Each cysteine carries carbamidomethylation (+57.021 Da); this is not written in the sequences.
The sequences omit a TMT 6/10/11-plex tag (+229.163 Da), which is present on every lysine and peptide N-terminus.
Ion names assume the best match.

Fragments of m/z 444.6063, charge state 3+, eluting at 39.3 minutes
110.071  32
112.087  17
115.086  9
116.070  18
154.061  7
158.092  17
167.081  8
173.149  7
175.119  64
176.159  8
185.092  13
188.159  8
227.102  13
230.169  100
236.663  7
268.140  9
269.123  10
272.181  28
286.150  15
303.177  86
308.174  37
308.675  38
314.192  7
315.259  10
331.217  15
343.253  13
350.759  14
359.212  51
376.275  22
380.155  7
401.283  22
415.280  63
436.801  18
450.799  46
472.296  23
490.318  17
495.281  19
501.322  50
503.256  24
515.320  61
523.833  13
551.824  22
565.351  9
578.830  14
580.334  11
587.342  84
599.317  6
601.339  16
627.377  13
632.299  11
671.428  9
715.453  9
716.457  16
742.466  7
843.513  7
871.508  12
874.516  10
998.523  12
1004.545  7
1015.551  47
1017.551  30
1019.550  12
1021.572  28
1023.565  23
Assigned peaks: [(175.119, "y(1)"), (303.177, "y(2)"), (503.256, "y(4)"), (632.299, "y(5)"), (495.281, "y(6) 2+"), (343.253, "b(1)"), (350.759, "b(2) 2+"), (415.280, "b(3) 2+"), (450.799, "b(4) 2+"), (515.320, "b(5) 2+"), (158.092, "y(1)-NH3"), (286.150, "y(2)-NH3"), (315.259, "a(1)"), (112.087, "Imm-R-NH3"), (230.169, "tag ion")]
What it could be:
1) LKEAEQR (98%)
PTMs: only the fixed ones
Elemental formula: C52[13C]8H104N14[15N]2O17
Calculated mass: 1330.7974 Da
Bonds covered: 6 of 6
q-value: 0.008
Protein's organism: Drosophila melanogaster
Measured neutral mass: 1330.797 Da

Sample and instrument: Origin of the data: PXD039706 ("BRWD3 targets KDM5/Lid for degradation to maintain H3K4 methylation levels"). The sample was prepared from Drosophila melanogaster. Sample conditions: material: embryos; time: 18-24 h after egg laying; extract: anti-HA immunoprecipitation; mixed conditions: BRWD3-HA IP and Oregon-R control IP, 3 replicates each. Protease used: trypsin. Fragment spectra were generated by HCD and measured on Orbitrap Fusion.